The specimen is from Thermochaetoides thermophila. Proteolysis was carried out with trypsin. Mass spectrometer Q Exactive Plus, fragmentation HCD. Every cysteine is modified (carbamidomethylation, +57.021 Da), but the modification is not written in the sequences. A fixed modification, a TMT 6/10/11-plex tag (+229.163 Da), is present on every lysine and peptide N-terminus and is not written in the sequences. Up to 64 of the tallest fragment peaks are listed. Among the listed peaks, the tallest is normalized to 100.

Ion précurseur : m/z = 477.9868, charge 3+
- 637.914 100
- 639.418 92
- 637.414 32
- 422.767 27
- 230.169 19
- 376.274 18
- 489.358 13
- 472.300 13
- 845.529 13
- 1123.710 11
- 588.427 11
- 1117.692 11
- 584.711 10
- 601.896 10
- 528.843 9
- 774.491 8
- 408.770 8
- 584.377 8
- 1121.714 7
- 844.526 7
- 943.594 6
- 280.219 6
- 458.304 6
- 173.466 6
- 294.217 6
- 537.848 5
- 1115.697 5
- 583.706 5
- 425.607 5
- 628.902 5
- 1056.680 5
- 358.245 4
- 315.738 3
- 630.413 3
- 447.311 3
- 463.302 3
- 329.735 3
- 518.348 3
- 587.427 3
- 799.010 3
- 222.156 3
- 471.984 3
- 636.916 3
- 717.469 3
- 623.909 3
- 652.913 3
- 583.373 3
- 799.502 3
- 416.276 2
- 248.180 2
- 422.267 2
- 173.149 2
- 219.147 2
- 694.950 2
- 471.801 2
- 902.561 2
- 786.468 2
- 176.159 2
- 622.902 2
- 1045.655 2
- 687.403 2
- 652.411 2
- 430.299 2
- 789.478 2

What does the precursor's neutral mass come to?
1430.939 Da, where the mass equals 3 times (m/z − 1.00728).

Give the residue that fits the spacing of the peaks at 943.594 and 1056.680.
Between the peaks lies a gap of 113.086, matching leucine or isoleucine (L/I), for which the residue mass is 113.084.

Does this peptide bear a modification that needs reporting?
No, none to report.

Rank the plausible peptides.
KAGEVIK, firm

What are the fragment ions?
[(230.169, "intact tag"), (294.217, "b1 2+"), (329.735, "b2 2+"), (358.245, "b3 2+"), (376.274, "y1"), (422.767, "b4 2+"), (471.984, "p-H2O 3+"), (472.300, "b5 2+"), (489.358, "y2"), (528.843, "b6 2+"), (587.427, "b1"), (588.427, "y3"), (717.469, "y4"), (774.491, "y5"), (844.526, "b4"), (845.529, "y6"), (943.594, "b5"), (1056.680, "b6")]

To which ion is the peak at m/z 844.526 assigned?
The peak at m/z 844.526 belongs to b4, i.e. the first 4 residues (KAGE), charge 1+.

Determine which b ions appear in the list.
b1, b2, b3, b4, b5 and b6.

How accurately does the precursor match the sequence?
Calculated m/z: 477.9883; error: -3.0 ppm.

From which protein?
Oligosaccharyltransferase subunit-like protein (CTHT_0056540, G0SCA6, Chaetomium thermophilum), residues 38 to 44.